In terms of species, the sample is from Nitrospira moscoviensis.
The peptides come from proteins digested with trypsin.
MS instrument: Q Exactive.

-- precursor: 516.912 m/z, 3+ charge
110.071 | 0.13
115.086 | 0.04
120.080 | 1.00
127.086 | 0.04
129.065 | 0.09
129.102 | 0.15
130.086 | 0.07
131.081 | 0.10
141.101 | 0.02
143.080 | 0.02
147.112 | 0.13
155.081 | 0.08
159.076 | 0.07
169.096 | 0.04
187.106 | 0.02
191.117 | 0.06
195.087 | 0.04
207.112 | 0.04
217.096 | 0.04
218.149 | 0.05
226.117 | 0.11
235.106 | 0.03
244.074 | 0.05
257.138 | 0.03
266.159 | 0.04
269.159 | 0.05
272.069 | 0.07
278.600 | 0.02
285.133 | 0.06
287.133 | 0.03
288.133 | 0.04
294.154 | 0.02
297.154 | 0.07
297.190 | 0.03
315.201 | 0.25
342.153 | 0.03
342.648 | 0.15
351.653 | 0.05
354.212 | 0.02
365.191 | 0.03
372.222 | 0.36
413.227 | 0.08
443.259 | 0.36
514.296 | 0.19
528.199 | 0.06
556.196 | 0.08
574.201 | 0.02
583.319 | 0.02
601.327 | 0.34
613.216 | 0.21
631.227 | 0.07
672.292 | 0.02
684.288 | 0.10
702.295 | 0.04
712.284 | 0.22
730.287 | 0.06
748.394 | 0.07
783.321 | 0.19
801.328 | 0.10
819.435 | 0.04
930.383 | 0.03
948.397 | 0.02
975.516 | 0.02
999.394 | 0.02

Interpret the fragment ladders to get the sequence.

Precursor m/z 516.912, charge 3+, neutral mass 1547.714 Da.

The y series goes from the C-terminus, and its starting value is water plus a proton (19.018):
y1 147.112: +128.094 = K
y2 218.149: +71.037 = A
y3 315.201: +97.052 = P
y4 372.222: +57.021 = G
y5 443.259: +71.037 = A
y6 514.296: +71.037 = A
y7 601.327: +87.031 = S
y8 748.394: +147.067 = F
y9 819.435: +71.041 = A
y11 975.516: +156.081 = a mass that would fit G + V
Gap between the last y ion and the whole peptide (MH+): 573.21 = unidentified residues

From a start of one proton (1.007), the b ions read from the N-terminal end:
b(n) 574.201: +573.194 = unidentified residues
b(n) 631.227: +57.026 = G
b(n) 730.287: +99.060 = V
b(n) 801.328: +71.041 = A
b(n) 948.397: +147.069 = F

Sequence with mass gaps: <573.194>GVAFSAAGPAK.

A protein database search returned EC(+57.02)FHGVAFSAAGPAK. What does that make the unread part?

The gap of 573.194 is EC(+57.02)FH, calculated 573.201.
Peptide mass: 1547.719 Da (calculated).

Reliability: confident, 99%
Ion assignments:
120.080	immonium F
443.259	y5
372.222	y4
601.327	y7
315.201	y3
712.284	b6-H2O
613.216	b5-H2O
783.321	b7-H2O
514.296	y6
129.102	y1-H2O
110.071	immonium H
147.112	y1
226.117	internal AGP
801.328	b7
131.081	internal SA-CO
129.065	internal AG
556.196	b4-H2O
155.081	internal GP
748.394	y8
631.227	b5
272.069	b2-H2O
130.086	y1-NH3
159.076	internal SA
297.154	internal AAGP
285.133	internal FH
730.287	b6
218.149	y2
127.086	internal GP-CO
702.295	a6
169.096	internal PA
217.096	internal FS-H2O
819.435	y9
115.086	internal AA-CO
195.087	internal HG
207.112	internal FS-CO
297.190	y3-H2O
235.106	internal FS
342.153	internal FHG
930.383	b8-H2O
257.138	internal FH-CO
287.133	internal SAAG
365.191	internal HGVA
574.201	b4
294.154	internal HGV
354.212	y4-H2O
583.319	y7-H2O
141.101	internal PA-CO
278.600	b4-H2O 2+
975.516	y11
948.397	b8
143.080	internal AA